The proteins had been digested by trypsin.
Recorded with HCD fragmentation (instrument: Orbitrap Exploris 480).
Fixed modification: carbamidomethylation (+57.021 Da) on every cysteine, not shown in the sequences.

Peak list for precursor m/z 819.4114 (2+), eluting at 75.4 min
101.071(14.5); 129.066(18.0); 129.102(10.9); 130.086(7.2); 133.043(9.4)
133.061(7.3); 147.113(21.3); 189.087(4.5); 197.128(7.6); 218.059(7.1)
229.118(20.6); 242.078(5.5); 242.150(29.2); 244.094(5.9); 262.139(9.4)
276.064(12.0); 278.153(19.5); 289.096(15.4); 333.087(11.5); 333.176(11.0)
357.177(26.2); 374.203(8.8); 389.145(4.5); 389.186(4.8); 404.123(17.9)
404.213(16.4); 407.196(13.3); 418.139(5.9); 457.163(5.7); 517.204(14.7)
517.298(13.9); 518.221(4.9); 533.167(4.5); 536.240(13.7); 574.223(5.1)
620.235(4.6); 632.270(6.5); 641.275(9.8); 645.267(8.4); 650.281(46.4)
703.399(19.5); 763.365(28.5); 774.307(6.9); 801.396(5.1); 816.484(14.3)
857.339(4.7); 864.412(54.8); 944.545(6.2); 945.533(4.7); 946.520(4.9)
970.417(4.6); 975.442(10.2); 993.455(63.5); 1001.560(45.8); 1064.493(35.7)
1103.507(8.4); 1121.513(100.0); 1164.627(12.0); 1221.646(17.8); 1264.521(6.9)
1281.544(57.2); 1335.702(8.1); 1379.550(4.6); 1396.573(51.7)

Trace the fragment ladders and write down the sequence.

Given a precursor m/z of 819.4114 and a charge of 2+, the neutral mass equals 1636.808 Da.

Start at 19.018 (water plus a proton) and follow the y series from the C-terminus:
y1 147.113: +128.095 = K
y2 262.139: +115.026 = D
y3 333.176: +71.037 = A
y4 404.213: +71.037 = A
y5 517.298: +113.085 = L/I
y7 703.399: +186.101 = possibly S + V
y8 816.484: +113.085 = L/I
y9 944.545: +128.061 = Q
y10 1001.560: +57.015 = G
y11 1164.627: +163.067 = Y
y12 1221.646: +57.019 = G
y13 1335.702: +114.056 = N
From the last y ion up to MH+: 302.11 = a gap (residues unknown)

The b ions, taken from the N-terminus, build up from a proton (1.007):
b2 189.087: +188.080 = possibly G + M, or S + T
b? 1121.513: +932.426 = a gap (residues unknown)

Between the cleavages of b 189.087 and y 1335.702, by the precursor mass: 114.03 = N

What the steps support is (188.080 Da)NNGYGQL(186.101 Da)LAADK; they leave the rest open. Leu and Ile weigh the same, so both are written L.

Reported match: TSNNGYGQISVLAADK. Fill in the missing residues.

188.080: TS, 188.080 by calculation
186.101: SV, 186.100 by calculation
Calculated mass 1636.806 Da; observed 1636.808 Da.

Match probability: 0.99
Explained peaks:
| m/z | ion |
|---|---|
| 101.071 | Imm-Q |
| 129.102 | y1-H2O+ |
| 130.086 | y1-NH3+ |
| 147.113 | y1+ |
| 189.087 | b2+ |
| 262.139 | y2+ |
| 333.176 | y3+ |
| 404.213 | y4+ |
| 457.163 | b5-NH3+ |
| 517.298 | y5+ |
| 620.235 | b6-NH3+ |
| 703.399 | y7+ |
| 816.484 | y8+ |
| 944.545 | y9+ |
| 1001.560 | y10+ |
| 1103.507 | b11-H2O+ |
| 1121.513 | b11+ |
| 1164.627 | y11+ |
| 1221.646 | y12+ |
| 1335.702 | y13+ |
Likely interfering peptide: GALDCGAETINEEMK [z=2] - b2+ 129.066, b3+ 242.150, y2+ 278.153, b4+ 357.177, y3+ 407.196, b5+ 517.204, y4+ 536.240, b7+ 645.267, y5+ 650.281, y6+ 763.365, b8+ 774.307, y7+ 864.412, y8+ 993.455, y9+ 1064.493, y11+ 1281.544, y12+ 1396.573